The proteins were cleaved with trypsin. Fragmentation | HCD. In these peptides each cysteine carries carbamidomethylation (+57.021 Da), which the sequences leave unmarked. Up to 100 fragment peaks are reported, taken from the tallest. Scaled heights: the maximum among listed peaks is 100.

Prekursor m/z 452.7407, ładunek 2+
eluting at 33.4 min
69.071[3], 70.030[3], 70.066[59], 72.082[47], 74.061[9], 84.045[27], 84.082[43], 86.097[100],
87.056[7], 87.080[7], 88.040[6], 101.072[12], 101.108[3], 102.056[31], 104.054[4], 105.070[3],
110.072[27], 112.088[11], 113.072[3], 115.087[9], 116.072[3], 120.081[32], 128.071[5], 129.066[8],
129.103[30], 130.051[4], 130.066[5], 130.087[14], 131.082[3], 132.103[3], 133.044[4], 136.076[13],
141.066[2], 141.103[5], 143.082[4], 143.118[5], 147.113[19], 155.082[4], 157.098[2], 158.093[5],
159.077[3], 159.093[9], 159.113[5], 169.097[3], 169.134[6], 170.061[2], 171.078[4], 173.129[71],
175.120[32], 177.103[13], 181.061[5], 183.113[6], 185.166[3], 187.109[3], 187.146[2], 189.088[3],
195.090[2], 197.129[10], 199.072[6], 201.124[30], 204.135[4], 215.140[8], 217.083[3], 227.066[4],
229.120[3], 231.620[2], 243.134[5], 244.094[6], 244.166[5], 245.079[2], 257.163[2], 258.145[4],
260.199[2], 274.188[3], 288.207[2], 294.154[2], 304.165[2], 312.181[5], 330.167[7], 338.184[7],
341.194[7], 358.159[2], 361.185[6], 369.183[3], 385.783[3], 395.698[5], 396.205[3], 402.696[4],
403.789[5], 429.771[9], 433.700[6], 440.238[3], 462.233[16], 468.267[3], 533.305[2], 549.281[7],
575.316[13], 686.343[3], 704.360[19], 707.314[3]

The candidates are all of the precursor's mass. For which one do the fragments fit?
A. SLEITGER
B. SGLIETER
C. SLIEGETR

Chosen: A (SLEITGER).

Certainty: confident
Fragment assignments:
74.061,T immonium
84.045,E-18 immonium
86.097,L/I immonium
102.056,E immonium
112.088,R-17 immonium
158.093,y1-17
173.129,a2
175.120,y1
183.113,b2-18
201.124,b2
231.620,y4(2+)
304.165,y2
330.167,b3
361.185,y3
462.233,y4
575.316,y5
704.360,y6